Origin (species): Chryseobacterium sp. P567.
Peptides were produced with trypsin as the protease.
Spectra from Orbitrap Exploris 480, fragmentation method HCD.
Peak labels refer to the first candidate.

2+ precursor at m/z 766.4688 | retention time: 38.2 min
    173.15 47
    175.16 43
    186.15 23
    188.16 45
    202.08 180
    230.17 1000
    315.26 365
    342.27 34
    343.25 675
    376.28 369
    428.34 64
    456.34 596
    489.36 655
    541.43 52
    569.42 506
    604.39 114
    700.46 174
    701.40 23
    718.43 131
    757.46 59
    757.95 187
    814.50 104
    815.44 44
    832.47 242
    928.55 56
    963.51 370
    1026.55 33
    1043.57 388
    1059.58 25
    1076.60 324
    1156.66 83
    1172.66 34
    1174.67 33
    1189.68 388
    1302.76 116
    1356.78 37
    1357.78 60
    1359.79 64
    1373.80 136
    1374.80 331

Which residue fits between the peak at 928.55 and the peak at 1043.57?
Observed 115.02, residue mass 115.03, matched to aspartate (D).

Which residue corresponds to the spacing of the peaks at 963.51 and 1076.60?
The gap is 113.09, which matches leucine or isoleucine (L/I), residue mass 113.08.

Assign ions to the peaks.
y1 +K(+229.16) at 376.28, y2 +L at 489.36, y3 +D at 604.39, y4 +N at 718.43, y5 +N at 832.47, y6 +M at 963.51, y7 +L at 1076.60, y8 +L at 1189.68, b1 +(+229.16)-I at 343.25, b2 +L at 456.34, b3 +L at 569.42, b4 +M at 700.46, b5 +N at 814.50, b6 +N at 928.55, b7 +D at 1043.57, b8 +L at 1156.66, y4-NH3 at 701.40, y7-NH3 at 1059.58, y8-NH3 at 1172.66, b7-NH3 at 1026.55, a1 at 315.26, a2 at 428.34, a3 at 541.43, precursor-H2O^2+ at 757.46, precursor-NH3^2+ at 757.95, tag ion at 230.17

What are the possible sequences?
{"(+229.16)-ILLMNNDLK(+229.16)": "confident, 99%"}

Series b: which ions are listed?
b1, b2, b3, b4, b5, b6, b7 and b8.